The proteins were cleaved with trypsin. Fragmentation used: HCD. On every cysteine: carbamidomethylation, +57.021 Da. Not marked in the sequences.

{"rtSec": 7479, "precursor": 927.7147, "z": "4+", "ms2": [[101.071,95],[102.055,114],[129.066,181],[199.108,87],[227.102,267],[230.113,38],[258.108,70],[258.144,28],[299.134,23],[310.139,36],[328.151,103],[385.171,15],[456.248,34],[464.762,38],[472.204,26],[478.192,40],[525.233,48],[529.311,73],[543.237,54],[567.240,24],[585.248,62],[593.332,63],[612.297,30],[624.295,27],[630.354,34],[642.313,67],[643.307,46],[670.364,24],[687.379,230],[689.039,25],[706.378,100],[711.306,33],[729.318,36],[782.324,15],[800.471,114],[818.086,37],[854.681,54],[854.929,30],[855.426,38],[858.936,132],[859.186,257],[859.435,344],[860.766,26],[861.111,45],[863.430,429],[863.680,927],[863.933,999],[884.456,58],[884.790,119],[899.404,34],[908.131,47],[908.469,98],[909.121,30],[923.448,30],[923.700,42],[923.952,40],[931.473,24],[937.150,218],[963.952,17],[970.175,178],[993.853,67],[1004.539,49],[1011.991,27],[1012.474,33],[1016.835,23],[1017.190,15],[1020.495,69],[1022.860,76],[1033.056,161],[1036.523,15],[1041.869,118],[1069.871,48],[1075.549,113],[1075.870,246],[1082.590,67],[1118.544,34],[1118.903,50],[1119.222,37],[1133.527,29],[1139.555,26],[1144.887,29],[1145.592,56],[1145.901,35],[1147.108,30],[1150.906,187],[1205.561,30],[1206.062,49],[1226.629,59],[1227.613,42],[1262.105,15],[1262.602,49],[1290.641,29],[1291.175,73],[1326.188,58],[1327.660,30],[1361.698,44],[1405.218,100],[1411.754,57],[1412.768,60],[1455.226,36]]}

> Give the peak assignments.
529.311: y4 | 630.354: y5 | 687.379: y6 | 800.471: y7 | 464.762: y8²⁺ | 593.332: y11²⁺ | 1411.754: y13 | 706.378: y13²⁺ | 1004.539: y18²⁺ | 1033.056: y19²⁺ | 689.039: y19³⁺ | 1082.590: y20²⁺ | 1226.629: y22²⁺ | 818.086: y22³⁺ | 1290.641: y23²⁺ | 860.766: y23³⁺ | 1326.188: y24²⁺ | 884.456: y24³⁺ | 1361.698: y25²⁺ | 908.131: y25³⁺ | 1405.218: y26²⁺ | 937.150: y26³⁺ | 970.175: y27³⁺ | 993.853: y28³⁺ | 1022.860: y29³⁺ | 1041.869: y30³⁺ | 1075.549: y31³⁺ | 1118.544: y32³⁺ | 1150.906: y33³⁺ | 863.430: y33⁴⁺ | 129.066: b2 | 258.108: b3 | 585.248: b6 | 729.318: b8 | 899.404: b10 | 1262.105: b25²⁺ | 1144.887: b34³⁺ | 258.144: y2-H2O | 670.364: y6-NH3 | 456.248: y8-NH3²⁺ | 567.240: b6-H2O | 711.306: b8-H2O | 782.324: b9-H2O | 101.071: a2 | 230.113: a3 | 923.448: precursor-NH3⁴⁺ | 310.139: int PET-H2O | 328.151: int PET | 385.171: int PETG | 472.204: int PETGS | 543.237: int PETGSA | 612.297: int PESGIQ | 102.055: imm(E) | 863.680: y33⁴⁺ 13C | 863.933: y33⁴⁺ 13C2 | 884.790: y24³⁺ 13C | 908.469: y25³⁺ 13C | 923.700: precursor-NH3⁴⁺ 13C | 923.952: precursor-NH3⁴⁺ 13C2 | 1412.768: y13 13C

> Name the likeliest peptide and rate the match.
* GAEPETGSAVSAAQCQVGPTRELPESGIQLGTPREK 0.99